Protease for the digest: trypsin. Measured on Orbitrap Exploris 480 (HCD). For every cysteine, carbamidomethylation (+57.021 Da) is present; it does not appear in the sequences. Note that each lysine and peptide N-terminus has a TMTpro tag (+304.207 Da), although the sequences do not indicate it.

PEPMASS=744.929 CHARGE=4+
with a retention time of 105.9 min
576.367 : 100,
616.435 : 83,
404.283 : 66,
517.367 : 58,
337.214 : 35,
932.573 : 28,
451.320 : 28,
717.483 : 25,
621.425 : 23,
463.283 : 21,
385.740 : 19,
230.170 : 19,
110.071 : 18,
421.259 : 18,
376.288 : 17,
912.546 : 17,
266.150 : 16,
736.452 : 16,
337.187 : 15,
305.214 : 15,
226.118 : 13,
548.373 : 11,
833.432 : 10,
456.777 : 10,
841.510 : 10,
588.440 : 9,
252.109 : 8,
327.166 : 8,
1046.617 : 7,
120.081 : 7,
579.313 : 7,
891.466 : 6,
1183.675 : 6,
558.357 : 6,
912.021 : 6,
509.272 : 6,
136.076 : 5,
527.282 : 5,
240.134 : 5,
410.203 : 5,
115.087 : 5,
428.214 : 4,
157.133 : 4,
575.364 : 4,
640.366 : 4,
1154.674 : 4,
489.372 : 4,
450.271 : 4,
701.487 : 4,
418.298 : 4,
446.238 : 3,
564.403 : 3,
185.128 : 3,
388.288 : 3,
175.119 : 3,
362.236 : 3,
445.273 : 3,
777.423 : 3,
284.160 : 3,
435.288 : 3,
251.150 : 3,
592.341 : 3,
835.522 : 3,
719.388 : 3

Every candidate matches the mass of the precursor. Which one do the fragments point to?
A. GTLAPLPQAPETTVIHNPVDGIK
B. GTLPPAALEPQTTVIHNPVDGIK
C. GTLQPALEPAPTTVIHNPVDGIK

Candidate B, GTLPPAALEPQTTVIHNPVDGIK. b and y ions with a match: 12 for A, 16 for B and 12 for C.

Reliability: 99%
Fragment annotation: b3+ 576.367 | y6+ 932.573 | y1+ 451.320 | y3+ 621.425 | b2+ 463.283 | immonium H 110.071 | b7+ 912.546 | internal PPA 266.150 | y4+ 736.452 | internal PPAA 337.187 | tag ion 305.214 | a3+ 548.373 | b6+ 841.510 | internal PQT 327.166 | y7+ 1046.617 | internal PPAALE 579.313 | y8+ 1183.675 | b3-H2O+ 558.357 | y14++ 912.021 | internal PQTTV 527.282 | internal PAA 240.134 | internal PQTT 428.214 | y9-NH3++ 640.366 | b9+ 1154.674 | internal PPAAL 450.271 | y2+ 564.403 | b1+ 362.236 | b2-H2O+ 445.273 | a2+ 435.288 | y8++ 592.341 | y5+ 835.522